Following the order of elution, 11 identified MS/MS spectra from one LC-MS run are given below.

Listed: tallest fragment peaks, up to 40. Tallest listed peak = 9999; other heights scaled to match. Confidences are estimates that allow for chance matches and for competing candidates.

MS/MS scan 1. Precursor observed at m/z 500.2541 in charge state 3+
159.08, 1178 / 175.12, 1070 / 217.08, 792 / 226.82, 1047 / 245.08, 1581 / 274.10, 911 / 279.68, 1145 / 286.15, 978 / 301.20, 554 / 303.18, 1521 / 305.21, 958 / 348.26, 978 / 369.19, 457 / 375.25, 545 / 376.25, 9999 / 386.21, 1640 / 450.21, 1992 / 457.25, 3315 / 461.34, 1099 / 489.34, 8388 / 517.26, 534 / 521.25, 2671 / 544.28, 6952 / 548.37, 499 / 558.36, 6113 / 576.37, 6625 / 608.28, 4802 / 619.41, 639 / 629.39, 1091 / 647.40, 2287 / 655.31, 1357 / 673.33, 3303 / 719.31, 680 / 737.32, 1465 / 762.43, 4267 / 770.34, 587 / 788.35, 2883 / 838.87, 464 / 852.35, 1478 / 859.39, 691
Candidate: [TMTpro]-AISADESAM[Oxidation]QR, probability 0.99
PTMs: a TMTpro tag on the N-terminus and oxidation on M9; Share of listed intensity explained: 93%; Bonds covered: 10 of 10; Organism: Bdellovibrio bacteriovorus
Fragment ions: 159.08 (internal-SA), 175.12 (y1), 217.08 (internal-ES), 245.08 (internal-DE), 274.10 (internal-SAD), 286.15 (y2-NH3), 303.18 (y2), 305.21 (tag ion), 348.26 (a1), 376.25 (b1), 386.21 (y3-CH4SO), 450.21 (y3), 457.25 (y4-CH4SO), 461.34 (a2), 489.34 (b2), 521.25 (y4), 544.28 (y5-CH4SO), 548.37 (a3), 558.36 (b3-H2O), 576.37 (b3), 608.28 (y5), 619.41 (a4), 629.39 (b4-H2O), 647.40 (b4), 673.33 (y6-CH4SO), 719.31 (y6-H2O), 737.32 (y6), 762.43 (b5), 788.35 (y7-CH4SO), 852.35 (y7), 859.39 (y8-CH4SO)

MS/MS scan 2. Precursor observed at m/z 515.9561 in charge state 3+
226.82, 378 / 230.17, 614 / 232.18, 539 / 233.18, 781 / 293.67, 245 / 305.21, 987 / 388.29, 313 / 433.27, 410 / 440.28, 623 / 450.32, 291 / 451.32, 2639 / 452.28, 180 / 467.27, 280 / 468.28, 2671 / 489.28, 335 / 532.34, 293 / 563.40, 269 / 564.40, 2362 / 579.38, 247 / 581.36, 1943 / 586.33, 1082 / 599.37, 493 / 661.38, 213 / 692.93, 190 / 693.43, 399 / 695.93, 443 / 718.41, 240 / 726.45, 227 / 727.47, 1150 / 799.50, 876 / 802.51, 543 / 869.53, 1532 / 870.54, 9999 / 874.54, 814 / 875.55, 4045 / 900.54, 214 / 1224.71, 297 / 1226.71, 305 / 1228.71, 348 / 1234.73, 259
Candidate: [TMTpro]-QVEGELPGASVR, probability 0.90
PTMs: a TMTpro tag on the N-terminus; Share of listed intensity explained: 9%; Bonds covered: 6 of 11; Organism: Bdellovibrio bacteriovorus
Fragment ions: 293.67 (y6++), 305.21 (tag ion), 433.27 (b1), 489.28 (y5), 532.34 (b2), 586.33 (y6), 661.38 (b3), 718.41 (b4)

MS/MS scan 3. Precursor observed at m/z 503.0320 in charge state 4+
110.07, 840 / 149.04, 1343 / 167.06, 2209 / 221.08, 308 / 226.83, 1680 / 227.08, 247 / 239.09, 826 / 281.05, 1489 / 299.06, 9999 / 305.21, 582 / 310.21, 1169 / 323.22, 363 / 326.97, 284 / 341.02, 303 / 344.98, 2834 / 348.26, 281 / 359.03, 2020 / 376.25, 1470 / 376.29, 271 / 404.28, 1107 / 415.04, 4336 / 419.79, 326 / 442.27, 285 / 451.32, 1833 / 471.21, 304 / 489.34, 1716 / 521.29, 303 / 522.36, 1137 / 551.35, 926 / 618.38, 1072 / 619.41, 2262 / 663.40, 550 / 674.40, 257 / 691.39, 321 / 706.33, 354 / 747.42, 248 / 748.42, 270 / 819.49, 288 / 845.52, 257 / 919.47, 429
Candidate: [TMTpro]-AIEEGDETQLPAK[TMTpro], probability 0.99
PTMs: a TMTpro tag on the N-terminus and a TMTpro tag on K13; Share of listed intensity explained: 26%; Bonds covered: 8 of 12; Organism: Bdellovibrio bacteriovorus
Fragment ions: 305.21 (tag ion), 310.21 (y3++), 348.26 (a1), 376.25 (b1), 451.32 (y1), 489.34 (b2), 522.36 (y2), 618.38 (b3), 619.41 (y3), 747.42 (b4), 919.47 (b6)

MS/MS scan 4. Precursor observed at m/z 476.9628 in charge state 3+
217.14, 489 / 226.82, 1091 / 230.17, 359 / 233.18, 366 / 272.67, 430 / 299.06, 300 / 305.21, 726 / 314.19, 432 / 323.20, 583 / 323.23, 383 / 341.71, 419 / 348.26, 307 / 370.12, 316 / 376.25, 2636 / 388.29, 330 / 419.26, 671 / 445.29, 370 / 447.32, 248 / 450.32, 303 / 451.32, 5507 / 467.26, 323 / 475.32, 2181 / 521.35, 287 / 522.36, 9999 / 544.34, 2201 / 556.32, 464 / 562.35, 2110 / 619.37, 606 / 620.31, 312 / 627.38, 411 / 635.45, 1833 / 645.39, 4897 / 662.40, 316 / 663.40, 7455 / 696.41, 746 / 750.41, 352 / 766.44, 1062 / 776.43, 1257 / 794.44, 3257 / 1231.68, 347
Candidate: [TMTpro]-AVSTMIAK[TMTpro], probability 0.99
PTMs: a TMTpro tag on the N-terminus and a TMTpro tag on K8; Share of listed intensity explained: 77%; Bonds covered: 7 of 7; Organism: Bdellovibrio bacteriovorus
Fragment ions: 305.21 (tag ion), 348.26 (a1), 376.25 (b1), 447.32 (a2), 451.32 (y1), 475.32 (b2), 522.36 (y2), 544.34 (b3-H2O), 562.35 (b3), 645.39 (b4-H2O), 663.40 (b4), 766.44 (a5), 776.43 (b5-H2O), 794.44 (b5)

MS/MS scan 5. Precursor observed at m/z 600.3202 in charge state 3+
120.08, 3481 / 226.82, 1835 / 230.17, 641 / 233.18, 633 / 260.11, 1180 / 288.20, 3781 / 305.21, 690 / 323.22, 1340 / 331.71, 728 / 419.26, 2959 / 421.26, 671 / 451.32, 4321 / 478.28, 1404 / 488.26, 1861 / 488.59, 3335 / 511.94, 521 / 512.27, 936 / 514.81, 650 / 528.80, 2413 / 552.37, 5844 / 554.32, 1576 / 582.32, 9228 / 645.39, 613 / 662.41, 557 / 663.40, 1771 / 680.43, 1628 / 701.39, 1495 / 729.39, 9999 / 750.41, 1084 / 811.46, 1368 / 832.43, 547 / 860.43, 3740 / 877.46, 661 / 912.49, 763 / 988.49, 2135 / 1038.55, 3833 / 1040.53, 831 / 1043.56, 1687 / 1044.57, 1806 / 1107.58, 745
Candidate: [TMTpro]-NYFMQMQTK[TMTpro], probability 0.99
PTMs: a TMTpro tag on the N-terminus and a TMTpro tag on K9; Share of listed intensity explained: 62%; Bonds covered: 8 of 8; Organism: Bdellovibrio bacteriovorus
Fragment ions: 120.08 (imm. F), 260.11 (internal-MQ), 305.21 (tag ion), 331.71 (y3-H2O++), 419.26 (b1), 451.32 (y1), 552.37 (y2), 554.32 (a2), 582.32 (b2), 662.41 (y3-H2O), 663.40 (y3-NH3), 680.43 (y3), 701.39 (a3), 729.39 (b3), 811.46 (y4), 832.43 (a4), 860.43 (b4), 988.49 (b5)

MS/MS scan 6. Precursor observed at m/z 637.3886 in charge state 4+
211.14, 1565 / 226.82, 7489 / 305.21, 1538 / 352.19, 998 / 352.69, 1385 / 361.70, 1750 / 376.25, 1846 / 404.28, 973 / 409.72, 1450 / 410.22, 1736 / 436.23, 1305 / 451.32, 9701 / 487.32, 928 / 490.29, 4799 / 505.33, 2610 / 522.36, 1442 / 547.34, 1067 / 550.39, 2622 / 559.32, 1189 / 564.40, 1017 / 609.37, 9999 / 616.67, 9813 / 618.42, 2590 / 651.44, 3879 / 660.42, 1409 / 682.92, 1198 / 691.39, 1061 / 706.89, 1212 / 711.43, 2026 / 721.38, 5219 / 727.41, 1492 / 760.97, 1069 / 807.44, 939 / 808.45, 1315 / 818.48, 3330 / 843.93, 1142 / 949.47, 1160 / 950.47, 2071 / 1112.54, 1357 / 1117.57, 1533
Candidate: [TMTpro]-VTIQADK[TMTpro]GVDFLTVK[TMTpro], probability 0.99
PTMs: a TMTpro tag on the N-terminus, a TMTpro tag on K7 and a TMTpro tag on K15; Share of listed intensity explained: 32%; Bonds covered: 10 of 14; Organism: Bdellovibrio bacteriovorus
Fragment ions: 305.21 (tag ion), 404.28 (b1), 451.32 (y1), 487.32 (b2-H2O), 505.33 (b2), 550.39 (y2), 618.42 (b3), 651.44 (y3), 682.92 (b7++), 711.43 (b8++), 760.97 (b9++), 818.48 (b10++)

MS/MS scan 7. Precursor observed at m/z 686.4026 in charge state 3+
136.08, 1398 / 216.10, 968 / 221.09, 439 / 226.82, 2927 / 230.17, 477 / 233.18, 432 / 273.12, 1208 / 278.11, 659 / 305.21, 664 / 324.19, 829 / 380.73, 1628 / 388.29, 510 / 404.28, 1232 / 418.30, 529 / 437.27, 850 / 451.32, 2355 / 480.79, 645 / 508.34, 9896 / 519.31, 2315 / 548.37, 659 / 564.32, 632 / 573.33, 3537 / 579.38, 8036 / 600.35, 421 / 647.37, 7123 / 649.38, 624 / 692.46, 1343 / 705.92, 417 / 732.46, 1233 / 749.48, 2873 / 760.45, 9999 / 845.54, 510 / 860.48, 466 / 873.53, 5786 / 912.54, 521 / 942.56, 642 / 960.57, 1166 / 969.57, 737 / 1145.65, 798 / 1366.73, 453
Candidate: [TMTpro]-VDQLISQGYGLAGK[TMTpro], probability 0.99
PTMs: a TMTpro tag on the N-terminus and a TMTpro tag on K14; Share of listed intensity explained: 80%; Bonds covered: 13 of 13; Organism: Bdellovibrio bacteriovorus
Fragment ions: 136.08 (imm. Y), 216.10 (internal-SQ), 221.09 (internal-GY), 273.12 (internal-SQG), 278.11 (internal-GYG), 305.21 (tag ion), 404.28 (b1), 451.32 (y1), 508.34 (y2), 519.31 (b2), 579.38 (y3), 647.37 (b3), 692.46 (y4), 705.92 (y11++), 732.46 (y5-NH3), 749.48 (y5), 760.45 (b4), 845.54 (a5), 873.53 (b5), 912.54 (y6), 942.56 (b6-H2O), 960.57 (b6), 969.57 (y7), 1145.65 (b8)

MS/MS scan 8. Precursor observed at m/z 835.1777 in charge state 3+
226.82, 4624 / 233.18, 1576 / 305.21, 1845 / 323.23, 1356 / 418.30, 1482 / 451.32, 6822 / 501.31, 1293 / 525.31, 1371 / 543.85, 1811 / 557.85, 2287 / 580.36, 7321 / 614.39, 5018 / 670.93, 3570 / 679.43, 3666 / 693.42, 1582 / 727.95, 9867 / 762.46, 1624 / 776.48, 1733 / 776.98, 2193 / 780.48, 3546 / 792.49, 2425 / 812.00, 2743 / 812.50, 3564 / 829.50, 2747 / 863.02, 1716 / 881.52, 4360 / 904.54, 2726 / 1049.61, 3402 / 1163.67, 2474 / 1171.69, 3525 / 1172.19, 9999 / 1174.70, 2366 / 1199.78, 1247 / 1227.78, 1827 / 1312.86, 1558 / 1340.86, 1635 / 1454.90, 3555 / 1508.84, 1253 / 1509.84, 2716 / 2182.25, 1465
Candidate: [TMTpro]-IADRLQIIINPATTVEK[TMTpro], probability 0.99
PTMs: a TMTpro tag on the N-terminus and a TMTpro tag on K17; Share of listed intensity explained: 66%; Bonds covered: 12 of 16; Organism: Bdellovibrio bacteriovorus
Fragment ions: 305.21 (tag ion), 418.30 (b1), 451.32 (y1), 501.31 (b6++), 525.31 (y7++), 557.85 (b7++), 580.36 (y2), 614.39 (b8++), 670.93 (b9++), 679.43 (y3), 727.95 (b10++), 762.46 (y4-H2O), 776.48 (b11++), 776.98 (b11++ isotope), 780.48 (y4), 812.00 (b12++), 812.50 (b12++ isotope), 829.50 (p-NH3+++), 881.52 (y5), 1049.61 (y7), 1199.78 (a8), 1227.78 (b8), 1312.86 (a9), 1340.86 (b9), 1454.90 (b10)

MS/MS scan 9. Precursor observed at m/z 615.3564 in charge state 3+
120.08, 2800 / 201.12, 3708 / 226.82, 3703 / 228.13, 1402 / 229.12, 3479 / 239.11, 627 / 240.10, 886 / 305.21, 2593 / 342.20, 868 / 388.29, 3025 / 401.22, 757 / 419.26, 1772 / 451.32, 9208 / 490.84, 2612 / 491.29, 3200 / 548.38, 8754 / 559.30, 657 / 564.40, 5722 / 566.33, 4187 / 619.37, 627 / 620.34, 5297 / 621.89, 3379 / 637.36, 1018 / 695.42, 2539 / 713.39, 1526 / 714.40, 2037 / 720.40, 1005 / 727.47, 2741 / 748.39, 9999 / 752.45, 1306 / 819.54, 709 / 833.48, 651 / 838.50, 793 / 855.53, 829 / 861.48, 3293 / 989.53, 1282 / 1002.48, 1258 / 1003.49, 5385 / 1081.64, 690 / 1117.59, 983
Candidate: [TMTpro]-WEQIQQYLK[TMTpro], probability 0.99
PTMs: a TMTpro tag on the N-terminus and a TMTpro tag on K9; Share of listed intensity explained: 44%; Bonds covered: 8 of 8; Organism: Bdellovibrio bacteriovorus
Fragment ions: 305.21 (tag ion), 451.32 (y1), 491.29 (b1), 564.40 (y2), 620.34 (b2), 720.40 (a3), 727.47 (y3), 748.39 (b3), 833.48 (a4), 838.50 (y4-NH3), 855.53 (y4), 861.48 (b4), 989.53 (b5), 1117.59 (b6)

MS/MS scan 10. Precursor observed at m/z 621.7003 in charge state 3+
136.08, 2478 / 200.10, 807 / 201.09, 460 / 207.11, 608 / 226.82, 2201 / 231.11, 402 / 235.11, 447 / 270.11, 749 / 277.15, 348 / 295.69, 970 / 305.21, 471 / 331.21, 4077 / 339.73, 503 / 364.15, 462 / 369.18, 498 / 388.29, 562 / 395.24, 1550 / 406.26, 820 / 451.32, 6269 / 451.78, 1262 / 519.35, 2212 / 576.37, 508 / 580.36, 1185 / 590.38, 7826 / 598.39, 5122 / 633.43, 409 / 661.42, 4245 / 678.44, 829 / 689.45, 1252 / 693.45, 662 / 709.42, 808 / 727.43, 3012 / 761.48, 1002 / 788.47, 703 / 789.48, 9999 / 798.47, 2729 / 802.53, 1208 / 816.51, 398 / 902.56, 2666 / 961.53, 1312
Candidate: [TMTpro]-TLAAQLYAEFK[TMTpro], probability 0.99
PTMs: a TMTpro tag on the N-terminus and a TMTpro tag on K11; Share of listed intensity explained: 74%; Bonds covered: 10 of 10; Organism: Bdellovibrio bacteriovorus
Fragment ions: 136.08 (imm. Y), 200.10 (internal-AQ), 201.09 (internal-AE), 207.11 (internal-YA-CO), 235.11 (internal-YA), 277.15 (internal-LY), 305.21 (tag ion), 364.15 (internal-YAE), 406.26 (b1), 451.32 (y1), 519.35 (b2), 590.38 (b3), 598.39 (y2), 633.43 (a4), 661.42 (b4), 709.42 (y3-H2O), 727.43 (y3), 761.48 (a5), 789.48 (b5), 798.47 (y4), 902.56 (b6), 961.53 (y5)

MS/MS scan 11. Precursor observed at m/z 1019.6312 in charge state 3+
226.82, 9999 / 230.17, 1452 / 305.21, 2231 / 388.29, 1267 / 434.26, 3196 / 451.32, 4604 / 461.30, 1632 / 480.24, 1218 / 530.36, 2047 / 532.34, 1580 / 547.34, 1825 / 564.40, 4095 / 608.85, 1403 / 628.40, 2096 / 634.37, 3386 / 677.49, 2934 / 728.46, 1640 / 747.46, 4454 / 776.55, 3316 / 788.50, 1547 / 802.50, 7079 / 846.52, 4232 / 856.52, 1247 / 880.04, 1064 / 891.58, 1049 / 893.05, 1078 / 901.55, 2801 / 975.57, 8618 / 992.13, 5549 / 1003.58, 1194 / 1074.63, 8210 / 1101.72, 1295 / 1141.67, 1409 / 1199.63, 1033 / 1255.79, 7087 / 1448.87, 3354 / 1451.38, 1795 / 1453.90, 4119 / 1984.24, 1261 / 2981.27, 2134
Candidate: [TMTpro]-ELSLVEVPK[TMTpro]PTPGPLDVILK[TMTpro], probability 0.99
PTMs: a TMTpro tag on the N-terminus, a TMTpro tag on K9 and a TMTpro tag on K20; Share of listed intensity explained: 72%; Bonds covered: 15 of 19; Organism: Bdellovibrio bacteriovorus
Fragment ions: 305.21 (tag ion), 434.26 (b1), 451.32 (y1), 480.24 (internal-PGPLD), 530.36 (internal-PK[TMTpro]), 547.34 (b2), 564.40 (y2), 628.40 (y9++), 634.37 (b3), 677.49 (y3), 728.46 (internal-PK[TMTpro]PT), 747.46 (b4), 776.55 (y4), 802.50 (b9++), 846.52 (b5), 891.58 (y5), 901.55 (b11++), 975.57 (b6), 992.13 (y13++), 1074.63 (b7), 1101.72 (y7), 1255.79 (y9), 1453.90 (y11)

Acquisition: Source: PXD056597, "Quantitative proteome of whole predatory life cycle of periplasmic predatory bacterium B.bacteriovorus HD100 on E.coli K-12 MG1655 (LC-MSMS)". The sample is from Bdellovibrio bacteriovorus HD100. Enzyme: trypsin. Acquired on Orbitrap Fusion Lumos.